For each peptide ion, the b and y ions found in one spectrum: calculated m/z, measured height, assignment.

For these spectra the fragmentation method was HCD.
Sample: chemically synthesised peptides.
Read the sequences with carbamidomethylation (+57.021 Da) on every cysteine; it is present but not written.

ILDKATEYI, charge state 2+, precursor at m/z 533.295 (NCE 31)
[132.102, 999] (y1), [227.175, 345] (b2), [295.165, 624] (y2), [342.202, 72] (b3),
[386.216, 58] (b7²⁺), [470.297, 96] (b4), [541.334, 156] (b5), [642.382, 151] (b6),
[724.388, 63] (y6), [771.425, 623] (b7), [839.415, 581] (y7), [934.488, 352] (b8),
[952.499, 327] (y8)

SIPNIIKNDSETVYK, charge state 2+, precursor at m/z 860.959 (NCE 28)
[147.113, 31] (y1), [310.176, 63] (y2), [510.292, 29] (y4), [525.303, 18] (b5),
[712.375, 16] (y12²⁺), [726.367, 20] (y6), [760.901, 999] (y13²⁺), [841.394, 19] (y7),
[955.437, 55] (y8), [1083.532, 79] (y9), [1196.616, 63] (y10), [1211.627, 29] (b11),
[1411.743, 13] (b13), [1520.796, 60] (y13)

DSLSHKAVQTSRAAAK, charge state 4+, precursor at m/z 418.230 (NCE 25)
[147.113, 33] (y1), [203.066, 151] (b2), [218.150, 6] (y2), [278.159, 5] (y8³⁺),
[302.182, 4] (y6²⁺), [311.182, 11] (y9³⁺), [316.150, 10] (b3), [334.672, 6] (b6²⁺),
[334.861, 3] (y10³⁺), [352.706, 35] (y7²⁺), [360.224, 4] (y4), [370.190, 16] (b7²⁺),
[377.560, 49] (y11³⁺), [416.735, 112] (y8²⁺), [419.725, 27] (b8²⁺), [423.246, 202] (y12³⁺),
[437.565, 4] (b12³⁺), [452.257, 764] (y13³⁺), [461.244, 3] (b13³⁺), [466.270, 87] (y9²⁺),
[483.754, 3] (b9²⁺), [484.923, 32] (b14³⁺), [489.951, 999] (y14³⁺), [501.788, 98] (y10²⁺),
[508.602, 93] (b15³⁺), [518.962, 241] (y15³⁺), [540.241, 6] (b5), [565.836, 60] (y11²⁺),
[603.357, 4] (y6), [634.365, 13] (y12²⁺), [668.336, 4] (b6), [677.881, 15] (y13²⁺),
[704.405, 6] (y7), [726.881, 6] (b14²⁺), [739.373, 3] (b7)

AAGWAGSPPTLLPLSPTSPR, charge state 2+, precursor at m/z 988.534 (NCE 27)
[143.081, 6] (b2), [175.119, 7] (y1), [200.103, 17] (b3), [272.172, 54] (y2),
[386.182, 138] (b4), [457.219, 134] (b5), [460.251, 4] (y4), [514.241, 49] (b6),
[557.304, 189] (y5), [591.348, 7] (y11²⁺), [601.273, 212] (b7), [639.874, 11] (y12²⁺),
[644.336, 75] (y6), [688.401, 999] (y13²⁺), [698.326, 30] (b8), [731.917, 17] (y14²⁺),
[757.420, 16] (y7), [760.428, 7] (y15²⁺), [795.378, 3] (b9), [795.946, 11] (y16²⁺),
[854.473, 574] (y8), [888.986, 8] (y17²⁺), [896.426, 8] (b10), [917.497, 4] (y18²⁺),
[967.557, 114] (y9), [1009.510, 33] (b11), [1080.641, 25] (y10), [1122.594, 70] (b12),
[1181.689, 13] (y11), [1278.742, 98] (y12), [1332.731, 9] (b14), [1375.794, 585] (y13),
[1419.763, 8] (b15), [1462.826, 57] (y14), [1519.848, 131] (y15), [1590.885, 65] (y16)

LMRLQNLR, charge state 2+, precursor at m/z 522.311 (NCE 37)
[175.119, 999] (y1), [245.132, 151] (b2), [288.203, 105] (y2), [321.691, 31] (b5²⁺),
[378.713, 83] (b6²⁺), [400.248, 130] (y6²⁺), [401.233, 236] (b3), [402.246, 171] (y3),
[435.255, 25] (b7²⁺), [465.769, 166] (y7²⁺), [530.305, 328] (y4), [642.376, 237] (b5),
[643.389, 773] (y5), [756.419, 589] (b6), [869.503, 161] (b7)

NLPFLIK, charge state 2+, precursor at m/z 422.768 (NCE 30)
[147.113, 76] (y1), [228.134, 125] (b2), [260.197, 121] (y2), [309.205, 254] (y5²⁺),
[325.187, 3] (b3), [365.747, 14] (y6²⁺), [373.281, 127] (y3), [520.349, 149] (y4),
[617.402, 999] (y5), [730.486, 17] (y6)

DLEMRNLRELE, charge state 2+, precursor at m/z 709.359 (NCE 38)
[148.060, 757] (y1), [229.118, 896] (b2), [261.145, 326] (y2), [358.161, 334] (b3),
[514.769, 302] (b8²⁺), [530.782, 881] (y8²⁺), [546.288, 151] (y4), [579.290, 327] (b9²⁺),
[595.303, 103] (y9²⁺), [635.832, 121] (b10²⁺), [651.845, 999] (y10²⁺), [659.372, 147] (y5),
[759.345, 137] (b6), [773.415, 382] (y6), [872.429, 391] (b7)

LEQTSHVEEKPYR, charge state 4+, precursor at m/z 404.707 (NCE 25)
[175.119, 84] (y1), [218.121, 294] (y3²⁺), [243.134, 479] (b2), [282.169, 80] (y4²⁺),
[338.182, 129] (y2), [346.690, 195] (y5²⁺), [348.669, 42] (b6²⁺), [353.186, 83] (y8³⁺),
[371.193, 42] (b3), [382.196, 159] (y9³⁺), [398.203, 47] (b7²⁺), [411.211, 78] (y6²⁺),
[415.879, 374] (y10³⁺), [435.235, 999] (y3), [458.565, 526] (y11³⁺), [460.745, 319] (y7²⁺),
[501.579, 449] (y12³⁺), [529.275, 325] (y8²⁺), [563.330, 92] (y4), [572.791, 477] (y9²⁺),
[623.315, 877] (y10²⁺), [692.373, 108] (y5), [821.415, 79] (y6), [920.484, 41] (y7)

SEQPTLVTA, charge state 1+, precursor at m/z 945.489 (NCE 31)
[191.103, 151] (y2), [217.082, 273] (b2), [345.140, 999] (b3), [543.241, 213] (b5),
[601.356, 580] (y6), [656.325, 550] (b6), [755.393, 572] (b7)

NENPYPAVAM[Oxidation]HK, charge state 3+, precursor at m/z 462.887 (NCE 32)
[147.113, 116] (y1), [244.093, 454] (b2), [251.626, 26] (y4²⁺), [284.172, 150] (y2),
[301.160, 25] (y5²⁺), [336.679, 17] (y6²⁺), [358.136, 320] (b3), [385.205, 635] (y7²⁺),
[431.207, 96] (y3), [455.188, 117] (b4), [466.737, 110] (y8²⁺), [502.244, 292] (y4),
[515.263, 80] (y9²⁺), [572.284, 19] (y10²⁺), [601.313, 241] (y5), [618.252, 73] (b5),
[672.350, 234] (y6), [769.403, 999] (y7), [786.342, 17] (b7), [932.466, 53] (y8),
[1029.519, 20] (y9)

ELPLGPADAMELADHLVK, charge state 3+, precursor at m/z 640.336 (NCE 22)
[147.113, 13] (y1), [243.134, 124] (b2), [246.181, 4] (y2), [340.187, 12] (b3),
[398.240, 6] (y7²⁺), [453.271, 5] (b4), [496.324, 6] (y4), [510.292, 14] (b5),
[528.281, 3] (y9²⁺), [563.800, 6] (y10²⁺), [611.351, 6] (y5), [621.313, 7] (y11²⁺),
[682.388, 24] (y6), [705.358, 172] (y13²⁺), [733.869, 461] (y14²⁺), [790.411, 138] (y15²⁺),
[795.472, 15] (y7), [838.937, 999] (y16²⁺), [924.515, 14] (y8), [1055.555, 6] (y9)